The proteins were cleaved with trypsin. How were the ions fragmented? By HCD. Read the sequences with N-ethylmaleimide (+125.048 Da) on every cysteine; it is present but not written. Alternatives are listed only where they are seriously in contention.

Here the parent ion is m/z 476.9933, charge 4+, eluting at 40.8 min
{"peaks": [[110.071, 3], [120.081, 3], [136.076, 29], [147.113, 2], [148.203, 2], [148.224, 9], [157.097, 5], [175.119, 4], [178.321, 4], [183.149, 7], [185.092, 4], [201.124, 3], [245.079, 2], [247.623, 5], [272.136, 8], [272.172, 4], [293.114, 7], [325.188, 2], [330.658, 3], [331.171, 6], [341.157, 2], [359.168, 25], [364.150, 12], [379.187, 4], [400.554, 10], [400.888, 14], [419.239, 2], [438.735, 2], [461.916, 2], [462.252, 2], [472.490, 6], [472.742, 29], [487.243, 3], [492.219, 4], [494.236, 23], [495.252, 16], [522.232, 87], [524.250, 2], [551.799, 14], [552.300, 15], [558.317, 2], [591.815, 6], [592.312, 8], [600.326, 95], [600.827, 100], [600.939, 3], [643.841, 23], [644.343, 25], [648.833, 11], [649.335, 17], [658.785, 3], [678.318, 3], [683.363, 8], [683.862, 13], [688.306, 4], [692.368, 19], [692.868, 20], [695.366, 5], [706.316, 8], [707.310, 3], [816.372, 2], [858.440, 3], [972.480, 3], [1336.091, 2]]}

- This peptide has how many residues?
  15 residues.

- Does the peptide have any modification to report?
  No, nothing to report.

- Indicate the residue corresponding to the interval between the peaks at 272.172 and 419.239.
  The gap equals 147.067 and corresponds to phenylalanine (F), which has a residue mass of 147.068.

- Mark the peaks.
  immonium H	110.07
immonium F	120.08
immonium Y	136.08
internal PS-CO	157.10
y1	175.12
internal PS	185.09
b2	272.14
y2	272.17
internal PLN	325.19
a3	331.17
b3-H2O	341.16
b3	359.17
y9^3+	400.55
y9^3+ 13C	400.89
y3	419.24
y11^3+	461.92
y11^3+ 13C	462.25
precursor-H2O^4+	472.49
precursor-NH3^4+	472.74
a4	494.24
y7^2+	495.25
b4	522.23
y8^2+	551.80
y8^2+ 13C	552.30
y4-NH3	558.32
y9-NH3^2+	591.82
y9-NH3^2+ 13C	592.31
y9^2+	600.33
y9^2+ 13C	600.83
y10^2+	643.84
y10^2+ 13C	644.34
a6	678.32
y11-H2O^2+	683.36
y11-H2O^2+ 13C	683.86
b6-H2O	688.31
y11^2+	692.37
y11^2+ 13C	692.87
b6	706.32
y6-NH3	858.44
y7-NH3	972.48

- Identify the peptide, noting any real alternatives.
  RDSYPSPLNYHRFPR [very high]

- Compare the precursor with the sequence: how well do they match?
  We calculate m/z 476.9933, so the error is 0.0 ppm.